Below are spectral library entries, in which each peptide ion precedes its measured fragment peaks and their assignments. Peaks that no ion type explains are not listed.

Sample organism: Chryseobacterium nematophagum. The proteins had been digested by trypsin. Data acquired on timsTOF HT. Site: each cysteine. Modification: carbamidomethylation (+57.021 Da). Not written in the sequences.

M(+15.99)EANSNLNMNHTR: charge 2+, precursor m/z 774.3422
276.1653/1.2 (y2)
277.0864/1.1 (b2)
348.1218/2.5 (b3)
413.2270/1.6 (y3)
462.1653/1.2 (b4)
527.2700/2.8 (y4)
549.2003/1.1 (b5)
658.3118/2.5 (y5)
772.3530/6.0 (y6)
776.3260/1.3 (b7)
885.4366/2.9 (y7)
999.4770/3.2 (y8)
1086.5107/4.4 (y9)
1200.5554/5.4 (y10)
1253.5685/1.2 (y11-18)
1254.5721/1.4 (y11-17)
1271.5931/7.0 (y11)
1400.6415/1.2 (y12)
1547.6736/100.0 (precursor)
Confidence: confident

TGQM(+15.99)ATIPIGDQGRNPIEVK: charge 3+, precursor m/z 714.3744
246.1784/1.9 (y2)
287.1335/2.5 (b3)
434.1709/5.6 (b4)
454.2314/2.7 (NPIE internal)
488.1783/2.1 (b5-17)
505.2079/5.0 (b5)
588.2438/2.3 (b6-18)
606.2582/2.0 (b6)
606.8194/2.7 (y11(2+))
661.6838/9.3 (y18(3+))
691.3477/1.4 (a7)
699.4061/1.6 (y6)
701.3253/5.9 (b7-18)
719.3470/5.9 (b7)
768.4300/6.1 (y14(2+))
778.8712/1.2 (b15(2+))
927.9922/10.2 (y17(2+))
1422.7732/66.8 (y13)
1636.8993/27.2 (y15)
1707.9325/32.3 (y16)
1790.9805/5.7 (y17-64)
1965.0242/18.4 (y18-18)
1983.0428/10.4 (y18)
2141.1072/100.0 (precursor)
Confidence: confident

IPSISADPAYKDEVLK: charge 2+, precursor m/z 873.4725
498.2896/1.6 (b5)
603.3366/1.8 (y5)
666.3411/1.8 (b7-18)
684.3594/8.8 (b7)
768.4109/1.0 (y14(2+))
816.9286/5.9 (y15(2+))
894.4938/1.0 (y7)
1062.5906/3.6 (y9)
1335.6810/1.8 (y12)
1448.7717/2.9 (y13)
1486.7374/1.7 (b14)
1599.8217/2.9 (b15)
1745.9353/100.0 (precursor)
Confidence: confident